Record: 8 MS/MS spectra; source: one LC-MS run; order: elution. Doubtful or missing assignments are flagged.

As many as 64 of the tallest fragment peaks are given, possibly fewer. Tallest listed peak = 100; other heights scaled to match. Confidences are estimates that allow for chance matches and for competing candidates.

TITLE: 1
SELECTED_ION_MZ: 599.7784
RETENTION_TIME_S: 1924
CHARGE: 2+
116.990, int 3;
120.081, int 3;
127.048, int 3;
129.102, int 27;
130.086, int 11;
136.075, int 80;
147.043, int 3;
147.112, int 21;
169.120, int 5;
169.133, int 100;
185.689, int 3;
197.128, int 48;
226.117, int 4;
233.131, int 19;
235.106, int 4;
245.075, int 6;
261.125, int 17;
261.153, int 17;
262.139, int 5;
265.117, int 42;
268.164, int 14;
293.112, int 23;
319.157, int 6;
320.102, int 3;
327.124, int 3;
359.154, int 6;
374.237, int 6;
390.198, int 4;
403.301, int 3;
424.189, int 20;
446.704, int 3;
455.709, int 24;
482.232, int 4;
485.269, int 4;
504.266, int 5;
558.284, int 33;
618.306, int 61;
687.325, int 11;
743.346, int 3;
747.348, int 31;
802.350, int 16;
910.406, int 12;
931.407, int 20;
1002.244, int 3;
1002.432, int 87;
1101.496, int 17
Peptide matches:
1. PVAEDEPAAGDK	high
Error: -7.6 ppm | Share of listed intensity explained: 51%
Peaks accounted for: 147.112 is y1, 262.139 is y2, 319.157 is y3, 390.198 is y4, 558.284 is y6, 687.325 is y7, 802.350 is y8, 931.407 is y9, 1002.432 is y10, 1101.496 is y11, 197.128 is b2, 268.164 is b3, 129.102 is y1-H2O, 130.086 is y1-NH3, 169.133 is a2, 245.075 is int. ED

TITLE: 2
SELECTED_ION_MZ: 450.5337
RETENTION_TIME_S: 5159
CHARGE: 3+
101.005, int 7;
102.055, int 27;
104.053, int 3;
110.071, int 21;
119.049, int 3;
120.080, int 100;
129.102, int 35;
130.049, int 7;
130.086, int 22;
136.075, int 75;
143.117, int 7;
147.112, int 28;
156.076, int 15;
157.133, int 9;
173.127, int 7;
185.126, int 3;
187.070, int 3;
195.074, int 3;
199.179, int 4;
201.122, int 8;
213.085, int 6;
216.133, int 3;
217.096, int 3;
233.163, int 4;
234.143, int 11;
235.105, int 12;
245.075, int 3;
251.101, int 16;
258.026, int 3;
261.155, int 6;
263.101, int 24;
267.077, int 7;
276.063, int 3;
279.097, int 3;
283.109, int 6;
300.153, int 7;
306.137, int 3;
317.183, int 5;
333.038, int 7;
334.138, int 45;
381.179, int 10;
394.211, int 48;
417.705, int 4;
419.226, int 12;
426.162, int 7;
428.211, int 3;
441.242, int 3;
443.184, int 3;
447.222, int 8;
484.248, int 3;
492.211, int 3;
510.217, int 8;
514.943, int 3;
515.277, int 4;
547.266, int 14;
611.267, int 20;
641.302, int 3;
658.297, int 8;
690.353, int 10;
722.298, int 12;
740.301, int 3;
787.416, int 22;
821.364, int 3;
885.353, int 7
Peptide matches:
1. FDAIYETEM[Oxidation]SK	high
Error: -4.7 ppm | Share of listed intensity explained: 66%
Peaks accounted for: 147.112 is y1, 234.143 is y2, 381.179 is y3, 510.217 is y4, 611.267 is y5, 306.137 is y5++, 740.301 is y6, 263.101 is b2, 334.138 is b3, 447.222 is b4, 129.102 is y1-H2O, 130.086 is y1-NH3, 216.133 is y2-H2O, 317.183 is y3-CH4SO, 492.211 is y4-H2O, 547.266 is y5-CH4SO, 722.298 is y6-H2O, 885.353 is y7-H2O, 443.184 is y7-H2O++, 235.105 is a2, 419.226 is a4, 157.133 is int. AI-CO, 185.126 is int. AI, 187.070 is int. DA, 300.153 is int. DAI, 102.055 is imm E, 104.053 is imm M, 120.080 is imm F, 136.075 is imm Y

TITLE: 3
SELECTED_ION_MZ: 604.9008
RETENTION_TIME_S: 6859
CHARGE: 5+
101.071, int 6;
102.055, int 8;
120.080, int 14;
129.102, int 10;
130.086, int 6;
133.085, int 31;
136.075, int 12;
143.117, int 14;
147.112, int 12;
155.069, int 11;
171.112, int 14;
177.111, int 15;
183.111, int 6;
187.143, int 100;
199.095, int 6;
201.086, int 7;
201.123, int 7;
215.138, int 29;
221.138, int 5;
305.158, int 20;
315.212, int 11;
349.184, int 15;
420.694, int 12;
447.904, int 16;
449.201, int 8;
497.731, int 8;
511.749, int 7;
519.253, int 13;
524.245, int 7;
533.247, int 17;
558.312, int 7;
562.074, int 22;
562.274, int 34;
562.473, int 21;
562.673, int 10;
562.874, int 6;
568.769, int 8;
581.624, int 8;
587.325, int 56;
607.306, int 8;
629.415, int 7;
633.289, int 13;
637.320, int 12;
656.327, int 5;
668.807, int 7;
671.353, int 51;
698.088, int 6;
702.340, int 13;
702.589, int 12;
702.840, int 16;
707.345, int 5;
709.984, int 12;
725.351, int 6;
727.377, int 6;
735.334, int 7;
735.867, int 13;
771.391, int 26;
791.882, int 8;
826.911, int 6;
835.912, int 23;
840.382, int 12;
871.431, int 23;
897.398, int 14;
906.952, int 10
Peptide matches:
1. TLPN[Deamidated]GRDALDGPAAEAEPEHSFDGLRRK	fairly high
Error: -2.4 ppm | Share of listed intensity explained: 53%
Peaks accounted for: 147.112 is y1, 629.415 is y5, 315.212 is y5++, 671.353 is y11++, 447.904 is y11+++, 735.867 is y12++, 771.391 is y13++, 835.912 is y14++, 871.431 is y15++, 906.952 is y16++, 637.320 is y17+++, 656.327 is y18+++, 562.074 is y26^5, 215.138 is b2, 129.102 is y1-H2O, 130.086 is y1-NH3, 826.911 is y14-H2O++, 187.143 is a2, 143.117 is int. GL-CO, 171.112 is int. GL, 201.086 is int. AE, 102.055 is imm E, 120.080 is imm F, 562.274 is y26^5 isotope, 562.473 is y26^5 2nd isotope, 562.673 is y26^5 3rd isotope

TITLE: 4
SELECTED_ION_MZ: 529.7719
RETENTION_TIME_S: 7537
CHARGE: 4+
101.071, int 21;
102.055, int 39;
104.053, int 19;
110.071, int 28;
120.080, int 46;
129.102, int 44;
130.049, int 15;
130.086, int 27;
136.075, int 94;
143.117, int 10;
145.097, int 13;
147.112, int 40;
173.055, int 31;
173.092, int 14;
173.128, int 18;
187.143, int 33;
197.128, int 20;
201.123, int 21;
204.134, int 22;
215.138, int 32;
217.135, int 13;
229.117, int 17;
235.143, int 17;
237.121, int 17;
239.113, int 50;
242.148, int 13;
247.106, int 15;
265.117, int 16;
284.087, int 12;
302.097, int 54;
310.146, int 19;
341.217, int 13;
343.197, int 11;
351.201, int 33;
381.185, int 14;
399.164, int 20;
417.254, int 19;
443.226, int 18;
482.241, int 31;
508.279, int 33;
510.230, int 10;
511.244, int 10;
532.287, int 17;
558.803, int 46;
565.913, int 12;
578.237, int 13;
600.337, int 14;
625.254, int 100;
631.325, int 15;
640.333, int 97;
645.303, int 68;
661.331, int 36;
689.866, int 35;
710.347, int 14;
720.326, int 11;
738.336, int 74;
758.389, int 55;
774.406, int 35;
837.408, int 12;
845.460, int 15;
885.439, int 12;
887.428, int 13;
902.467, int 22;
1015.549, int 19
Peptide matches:
1. THAAEDIVYTLQLEDRNK	high
Error: -0.5 ppm | Share of listed intensity explained: 67%
Peaks accounted for: 147.112 is y1, 417.254 is y3, 532.287 is y4, 661.331 is y5, 774.406 is y6, 902.467 is y7, 1015.549 is y8, 508.279 is y8++, 558.803 is y9++, 640.333 is y10++, 689.866 is y11++, 239.113 is b2, 310.146 is b3, 381.185 is b4, 510.230 is b5, 625.254 is b6, 738.336 is b7, 837.408 is b8, 129.102 is y1-H2O, 130.086 is y1-NH3, 885.439 is y7-NH3, 443.226 is y7-NH3++, 631.325 is y10-H2O++, 720.326 is b7-H2O, 710.347 is a7, 187.143 is int. TL-CO, 197.128 is int. TL-H2O, 201.123 is int. DI-CO, 215.138 is int. TL, 229.117 is int. DI, 237.121 is int. YT-CO, 242.148 is int. LQ, 247.106 is int. YT-H2O, 265.117 is int. YT, 343.197 is int. TLQ, 101.071 is imm Q, 102.055 is imm E, 110.071 is imm H, 136.075 is imm Y

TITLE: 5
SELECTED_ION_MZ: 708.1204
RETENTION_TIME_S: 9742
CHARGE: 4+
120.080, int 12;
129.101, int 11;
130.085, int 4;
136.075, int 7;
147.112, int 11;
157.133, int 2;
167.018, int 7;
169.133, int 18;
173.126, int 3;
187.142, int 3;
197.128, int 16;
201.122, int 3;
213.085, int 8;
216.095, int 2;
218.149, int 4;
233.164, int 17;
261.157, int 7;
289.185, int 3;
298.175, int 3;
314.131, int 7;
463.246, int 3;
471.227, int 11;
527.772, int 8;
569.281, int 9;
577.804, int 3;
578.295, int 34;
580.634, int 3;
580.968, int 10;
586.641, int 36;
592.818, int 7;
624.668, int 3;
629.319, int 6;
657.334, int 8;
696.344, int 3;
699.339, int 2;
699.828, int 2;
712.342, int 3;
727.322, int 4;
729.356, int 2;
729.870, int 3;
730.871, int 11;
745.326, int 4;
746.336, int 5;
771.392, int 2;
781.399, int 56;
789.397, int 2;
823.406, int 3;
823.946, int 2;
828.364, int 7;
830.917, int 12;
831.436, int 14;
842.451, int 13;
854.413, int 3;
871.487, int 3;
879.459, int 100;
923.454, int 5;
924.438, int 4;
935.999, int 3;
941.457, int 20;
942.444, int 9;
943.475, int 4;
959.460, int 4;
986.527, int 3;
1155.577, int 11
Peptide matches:
1. LATQSN[Deamidated]EITIPVTFESRAQLGGPEAAK	medium
2. LATQ[Deamidated]SNEITIPVTFESRAQLGGPEAAK	very low
Peaks accounted for for the leading candidate: 147.112 is y1, 218.149 is y2, 289.185 is y3, 629.319 is y7, 592.818 is y12++, 657.334 is y13++, 730.871 is y14++, 781.399 is y15++, 830.917 is y16++, 879.459 is y17++, 586.641 is y17+++, 935.999 is y18++, 986.527 is y19++, 745.326 is b7, 959.460 is b9, 129.101 is y1-H2O, 130.085 is y1-NH3, 201.122 is y2-NH3, 727.322 is b7-H2O, 941.457 is b9-H2O, 942.444 is b9-NH3, 157.133 is a2, 169.133 is int. PV-CO, 197.128 is int. PV, 216.095 is int. QS, 298.175 is int. PVT, 120.080 is imm F

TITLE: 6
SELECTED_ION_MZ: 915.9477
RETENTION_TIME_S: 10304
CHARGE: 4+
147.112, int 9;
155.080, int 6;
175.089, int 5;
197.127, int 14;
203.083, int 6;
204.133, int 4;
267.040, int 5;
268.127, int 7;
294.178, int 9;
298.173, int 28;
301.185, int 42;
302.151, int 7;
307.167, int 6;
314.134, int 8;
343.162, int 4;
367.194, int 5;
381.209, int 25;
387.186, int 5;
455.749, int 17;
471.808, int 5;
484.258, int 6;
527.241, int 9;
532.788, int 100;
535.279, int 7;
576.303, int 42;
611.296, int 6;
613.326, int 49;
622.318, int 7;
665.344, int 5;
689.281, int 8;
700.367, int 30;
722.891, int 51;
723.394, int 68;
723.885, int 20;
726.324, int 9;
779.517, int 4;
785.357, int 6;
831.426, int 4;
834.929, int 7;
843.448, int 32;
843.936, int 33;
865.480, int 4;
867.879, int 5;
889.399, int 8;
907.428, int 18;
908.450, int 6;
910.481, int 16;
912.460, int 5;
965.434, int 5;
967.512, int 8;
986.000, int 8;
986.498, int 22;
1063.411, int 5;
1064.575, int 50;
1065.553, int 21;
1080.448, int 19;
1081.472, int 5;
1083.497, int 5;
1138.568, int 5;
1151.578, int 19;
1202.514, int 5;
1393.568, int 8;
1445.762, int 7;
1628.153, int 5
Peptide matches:
1. AMVADNSLYDPESPVTPSTPGSPPVSPGPLSPGGTPGK	fairly high
Error: -1.3 ppm | Share of listed intensity explained: 70%
Peaks accounted for: 147.112 is y1, 204.133 is y2, 301.185 is y3, 613.326 is y7, 307.167 is y7++, 910.481 is y10, 455.749 is y10++, 967.512 is y11, 484.258 is y11++, 1064.575 is y12, 532.788 is y12++, 576.303 is y13++, 722.891 is y16++, 843.448 is y19++, 986.000 is y22++, 203.083 is b2, 302.151 is b3, 689.281 is b7, 965.434 is b9, 1080.448 is b10, 1393.568 is b13, 834.929 is y19-NH3++, 175.089 is a2, 155.080 is int. PG, 197.127 is int. PV, 294.178 is int. PPV, 298.173 is int. PVT, 314.134 is int. PES, 381.209 is int. SPPV, 387.186 is int. TPST, 527.241 is int. PSTPGS, 611.296 is int. PESPVT, 723.394 is y16++ isotope

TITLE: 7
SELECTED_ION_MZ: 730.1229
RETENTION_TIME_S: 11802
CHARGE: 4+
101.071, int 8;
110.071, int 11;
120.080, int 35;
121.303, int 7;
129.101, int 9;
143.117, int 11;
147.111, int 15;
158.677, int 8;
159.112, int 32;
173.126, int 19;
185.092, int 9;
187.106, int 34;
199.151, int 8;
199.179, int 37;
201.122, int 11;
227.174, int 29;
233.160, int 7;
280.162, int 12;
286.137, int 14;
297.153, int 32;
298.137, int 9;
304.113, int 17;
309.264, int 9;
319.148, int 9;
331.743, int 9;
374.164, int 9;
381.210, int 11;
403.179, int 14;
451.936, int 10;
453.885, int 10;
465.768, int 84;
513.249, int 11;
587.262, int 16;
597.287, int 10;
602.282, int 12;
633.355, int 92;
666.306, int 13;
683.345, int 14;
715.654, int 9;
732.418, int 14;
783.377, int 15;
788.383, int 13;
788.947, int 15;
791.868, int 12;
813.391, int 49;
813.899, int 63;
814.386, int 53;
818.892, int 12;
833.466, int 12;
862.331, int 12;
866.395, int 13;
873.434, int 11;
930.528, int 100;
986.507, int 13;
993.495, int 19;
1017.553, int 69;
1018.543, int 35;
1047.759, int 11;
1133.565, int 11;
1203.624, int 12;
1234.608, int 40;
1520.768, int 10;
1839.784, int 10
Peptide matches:
1. VSESPSPVTTNTPAQFASVSPTVPEFLK	fairly high
Error: -4.5 ppm | Share of listed intensity explained: 51%
Peaks accounted for: 147.111 is y1, 633.355 is y5, 732.418 is y6, 833.466 is y7, 930.528 is y8, 465.768 is y8++, 1017.553 is y9, 187.106 is b2, 403.179 is b4, 587.262 is b6, 783.377 is b8, 129.101 is y1-H2O, 298.137 is b3-H2O, 666.306 is b7-H2O, 159.112 is a2, 173.126 is int. VT-CO, 185.092 is int. SP, 201.122 is int. VT, 286.137 is int. SPT, 297.153 is int. PAQ, 304.113 is int. SES, 381.210 is int. PSPV, 101.071 is imm Q, 120.080 is imm F

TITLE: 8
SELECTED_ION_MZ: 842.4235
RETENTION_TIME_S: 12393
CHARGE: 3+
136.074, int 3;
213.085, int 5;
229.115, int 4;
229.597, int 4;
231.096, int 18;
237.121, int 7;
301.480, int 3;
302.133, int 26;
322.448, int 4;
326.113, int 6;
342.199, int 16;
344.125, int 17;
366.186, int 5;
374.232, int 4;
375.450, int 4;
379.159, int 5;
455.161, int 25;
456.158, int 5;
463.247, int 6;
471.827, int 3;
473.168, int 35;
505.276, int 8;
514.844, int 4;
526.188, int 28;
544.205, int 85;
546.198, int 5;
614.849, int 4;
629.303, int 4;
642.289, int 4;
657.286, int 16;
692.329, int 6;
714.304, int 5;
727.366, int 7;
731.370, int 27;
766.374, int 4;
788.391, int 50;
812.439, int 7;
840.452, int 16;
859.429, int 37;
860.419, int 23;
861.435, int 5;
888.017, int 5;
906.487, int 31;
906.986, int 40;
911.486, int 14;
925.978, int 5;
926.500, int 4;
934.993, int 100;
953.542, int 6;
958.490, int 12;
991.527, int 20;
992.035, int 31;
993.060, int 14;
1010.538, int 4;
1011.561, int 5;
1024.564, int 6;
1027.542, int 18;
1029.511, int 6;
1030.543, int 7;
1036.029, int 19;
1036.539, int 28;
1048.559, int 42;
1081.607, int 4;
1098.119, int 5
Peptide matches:
1. [Gln->pyro-Glu]-QMTEAIGPSTIRDLAVAGPEMQVK	fairly high
Error: -7.1 ppm | Share of listed intensity explained: 66%
Peaks accounted for: 374.232 is y3, 505.276 is y4, 731.370 is y6, 366.186 is y6++, 788.391 is y7, 859.429 is y8, 958.490 is y9, 906.487 is y17++, 934.993 is y18++, 991.527 is y19++, 344.125 is b3, 473.168 is b4, 544.205 is b5, 657.286 is b6, 714.304 is b7, 692.329 is b13++, 925.978 is y18-H2O++, 326.113 is b3-H2O, 455.161 is b4-H2O, 526.188 is b5-H2O, 213.085 is int. TE-H2O, 229.115 is int. DL, 231.096 is int. TE, 302.133 is int. TEA, 906.986 is y17++ isotope, 992.035 is y19++ isotope

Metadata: The specimen is from Homo sapiens. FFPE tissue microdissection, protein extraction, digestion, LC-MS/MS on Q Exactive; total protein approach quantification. Digestion enzyme: trypsin. Ions fragmented via HCD.